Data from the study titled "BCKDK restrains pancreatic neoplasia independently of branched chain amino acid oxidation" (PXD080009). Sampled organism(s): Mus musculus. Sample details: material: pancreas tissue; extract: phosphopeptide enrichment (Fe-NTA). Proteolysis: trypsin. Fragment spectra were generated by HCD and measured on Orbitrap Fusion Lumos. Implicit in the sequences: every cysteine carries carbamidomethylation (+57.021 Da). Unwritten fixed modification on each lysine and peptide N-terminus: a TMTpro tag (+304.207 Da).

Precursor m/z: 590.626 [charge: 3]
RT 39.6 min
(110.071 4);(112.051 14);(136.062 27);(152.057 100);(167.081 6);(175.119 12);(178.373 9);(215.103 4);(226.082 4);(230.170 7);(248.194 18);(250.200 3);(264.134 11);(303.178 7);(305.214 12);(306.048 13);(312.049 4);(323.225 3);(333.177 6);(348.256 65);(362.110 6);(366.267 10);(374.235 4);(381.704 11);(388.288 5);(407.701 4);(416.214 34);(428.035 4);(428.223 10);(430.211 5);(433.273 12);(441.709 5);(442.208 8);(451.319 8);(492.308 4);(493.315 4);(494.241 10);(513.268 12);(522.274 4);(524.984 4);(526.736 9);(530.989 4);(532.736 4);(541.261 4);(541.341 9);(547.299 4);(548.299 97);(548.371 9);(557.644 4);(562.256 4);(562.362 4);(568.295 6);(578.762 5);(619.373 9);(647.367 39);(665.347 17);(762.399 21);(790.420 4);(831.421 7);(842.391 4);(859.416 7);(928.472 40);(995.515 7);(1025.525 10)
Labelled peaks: 110.071 = immonium H, 175.119 = y1, 215.103 = internal DV, 303.178 = y2, 305.214 = intact tag, 333.177 = y5^2+, 362.110 = internal PPS[Phospho], 381.704 = y6^2+, 416.214 = y7-H3PO4^2+, 433.273 = b1, 513.268 = y9-H3PO4^2+, 548.299 = b2, 562.256 = y9^2+, 568.295 = y4, 619.373 = a3, 647.367 = b3, 665.347 = y5, 762.399 = y6, 831.421 = y7-H3PO4, 928.472 = y8-H3PO4, 1025.525 = y9-H3PO4
Plausible peptides:
* QDVPPS[Phospho]PPQHQR 99%
Modifications: phosphorylation on S6 | Elemental formula: C67[13C]7H118N21[15N]2O25P | Bond coverage: 8 of 11 | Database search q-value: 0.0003 | Source protein: Partitioning defective 3 homolog B (Pard3b, Q9CSB4) | Location: 1155-1166 | Measured neutral mass: 1768.856 Da